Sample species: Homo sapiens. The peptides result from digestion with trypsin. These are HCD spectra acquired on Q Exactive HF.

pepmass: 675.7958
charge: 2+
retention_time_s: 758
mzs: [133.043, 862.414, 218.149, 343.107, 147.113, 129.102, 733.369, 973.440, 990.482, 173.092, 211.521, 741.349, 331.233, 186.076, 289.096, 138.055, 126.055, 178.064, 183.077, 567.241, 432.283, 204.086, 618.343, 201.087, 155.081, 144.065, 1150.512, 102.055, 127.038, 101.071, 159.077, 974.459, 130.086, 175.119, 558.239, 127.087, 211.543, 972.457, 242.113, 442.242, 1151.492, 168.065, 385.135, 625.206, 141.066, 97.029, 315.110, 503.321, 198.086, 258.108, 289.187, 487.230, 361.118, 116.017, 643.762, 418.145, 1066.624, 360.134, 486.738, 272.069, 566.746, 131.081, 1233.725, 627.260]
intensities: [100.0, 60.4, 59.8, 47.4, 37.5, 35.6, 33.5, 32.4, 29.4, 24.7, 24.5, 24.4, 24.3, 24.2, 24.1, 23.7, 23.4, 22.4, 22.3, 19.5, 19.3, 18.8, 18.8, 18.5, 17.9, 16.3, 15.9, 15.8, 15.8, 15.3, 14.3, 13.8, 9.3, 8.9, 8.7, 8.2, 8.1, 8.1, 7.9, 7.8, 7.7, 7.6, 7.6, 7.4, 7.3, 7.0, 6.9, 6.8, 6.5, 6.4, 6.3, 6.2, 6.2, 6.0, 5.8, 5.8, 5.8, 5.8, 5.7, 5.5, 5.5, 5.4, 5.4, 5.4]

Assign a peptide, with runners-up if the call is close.
EAC[Carbamidomethyl]QEDDATIAK
Certainty: confident
Next best: none

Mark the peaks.
101.071 imm(Q), 102.055 a1+, 129.102 y1-H2O+, 130.086 y1-NH3+, 133.043 imm(C(cam)), 147.113 y1+, 173.092 a2+, 183.077 b2-H2O+, 201.087 b2+, 218.149 y2+, 258.108 internal QE, 289.096 internal C[Carbamidomethyl]Q, 331.233 y3+, 343.107 b3-H2O+, 360.134 internal AC[Carbamidomethyl]Q, 361.118 b3+, 432.283 y4+, 486.738 y9-H2O++, 487.230 y9-NH3++, 503.321 y5+, 566.746 y10-H2O++, 567.241 y10-NH3++, 618.343 y6+, 733.369 y7+, 862.414 y8+, 972.457 y9-H2O+, 973.440 y9-NH3+, 990.482 y9+, 1150.512 y10+

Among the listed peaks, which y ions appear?
y1, y2, y3, y4, y5, y6, y7, y8, y9 and y10.

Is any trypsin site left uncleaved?
Missed cleavages: none.